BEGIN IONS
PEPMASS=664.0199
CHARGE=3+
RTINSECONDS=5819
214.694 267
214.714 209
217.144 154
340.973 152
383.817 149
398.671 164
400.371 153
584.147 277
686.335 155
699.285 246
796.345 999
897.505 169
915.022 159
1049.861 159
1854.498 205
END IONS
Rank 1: AVVK(ac)TDIQIALPSGC(cam)YGR
Confidence: 0.55
Peaks accounted for:
- y7^2, 398.671
- y6, 699.285
- y7, 796.345
- b8, 897.505

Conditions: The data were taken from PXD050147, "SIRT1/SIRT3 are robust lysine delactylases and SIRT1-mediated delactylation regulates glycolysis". Sample from Homo sapiens. HepG2 cell lysates were digested in solution with trypsin. Peptides were enriched with pan anti-Kla or pan anti-Kac antibody beads in NETN buffer, eluted with 0.1% TFA, and analysed label-free on a Q Exactive HF. Conditions of this sample: strain: HepG2; material: cells; health: hepatoblastoma; genotype: wild type; extract: lysine acetylation peptide enrichment (pan anti-Kac). Digested with trypsin. Acquisition details: instrument Q Exactive HF, fragmentation HCD.